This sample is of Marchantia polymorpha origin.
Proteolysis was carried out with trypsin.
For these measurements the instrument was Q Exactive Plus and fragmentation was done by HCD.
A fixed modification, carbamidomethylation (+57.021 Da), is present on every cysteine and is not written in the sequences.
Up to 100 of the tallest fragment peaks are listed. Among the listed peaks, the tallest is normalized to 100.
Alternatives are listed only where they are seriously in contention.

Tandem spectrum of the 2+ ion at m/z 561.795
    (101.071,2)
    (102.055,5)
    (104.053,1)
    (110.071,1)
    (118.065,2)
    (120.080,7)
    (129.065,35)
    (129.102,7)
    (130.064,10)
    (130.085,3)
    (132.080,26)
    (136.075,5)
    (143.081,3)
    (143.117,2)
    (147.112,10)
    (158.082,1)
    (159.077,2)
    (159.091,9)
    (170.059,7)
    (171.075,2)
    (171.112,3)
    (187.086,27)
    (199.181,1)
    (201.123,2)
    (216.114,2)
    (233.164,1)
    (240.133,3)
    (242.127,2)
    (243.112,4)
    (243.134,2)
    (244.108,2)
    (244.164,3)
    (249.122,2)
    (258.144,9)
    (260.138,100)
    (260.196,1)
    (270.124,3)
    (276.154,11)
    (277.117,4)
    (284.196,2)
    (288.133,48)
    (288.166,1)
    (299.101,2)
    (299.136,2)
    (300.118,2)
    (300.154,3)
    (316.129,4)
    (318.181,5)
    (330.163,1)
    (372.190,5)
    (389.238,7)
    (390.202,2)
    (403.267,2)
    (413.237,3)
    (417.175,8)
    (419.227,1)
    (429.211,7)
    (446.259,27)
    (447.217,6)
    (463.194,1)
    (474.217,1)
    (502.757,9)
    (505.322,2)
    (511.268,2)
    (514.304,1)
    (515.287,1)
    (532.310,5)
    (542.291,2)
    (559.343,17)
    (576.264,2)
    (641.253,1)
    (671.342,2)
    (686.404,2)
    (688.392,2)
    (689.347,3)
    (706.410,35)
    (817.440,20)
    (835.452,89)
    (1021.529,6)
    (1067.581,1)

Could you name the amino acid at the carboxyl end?
It is lysine (K).

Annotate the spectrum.
147.112: y(1) +K
276.154: y(2) +E
389.238: y(3) +L
446.259: y(4) +G
559.343: y(5) +L
706.410: y(6) +F
835.452: y(7) +E
1021.529: y(8) +W
511.268: y(8)^2
288.133: b(2) +TW
417.175: b(3) +E
129.102: y(1)-H2O
130.085: y(1)-NH3
258.144: y(2)-H2O
817.440: y(7)-H2O
502.757: y(8)-NH3^2
270.124: b(2)-H2O
260.138: a(2)
143.117: int(LG-CO)
171.112: int(LG)
243.134: int(LE)
249.122: int(EF-CO)
277.117: int(EF)
284.196: int(LGL)
300.154: int(GLE)
316.129: int(WE)
318.181: int(FLG)
372.190: int(EFL-H2O)
390.202: int(EFL)
413.237: int(LGLE)
463.194: int(WEF)
102.055: Imm-E
120.080: Imm-F
159.091: Imm-W

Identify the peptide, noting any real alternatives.
TWEFLGLEK (99%)

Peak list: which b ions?
b2 and b3.

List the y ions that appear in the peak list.
y1, y2, y3, y4, y5, y6, y7 and y8.

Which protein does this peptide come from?
Uncharacterized protein (AXG93_4443s1040, A0A176VWC2), residues 166 to 174; the same sequence is also encoded elsewhere (other genes: 1).

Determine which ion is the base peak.
m/z 260.138 is due to a(2), that is, the first 2 residues (TW), charge 1+, minus CO.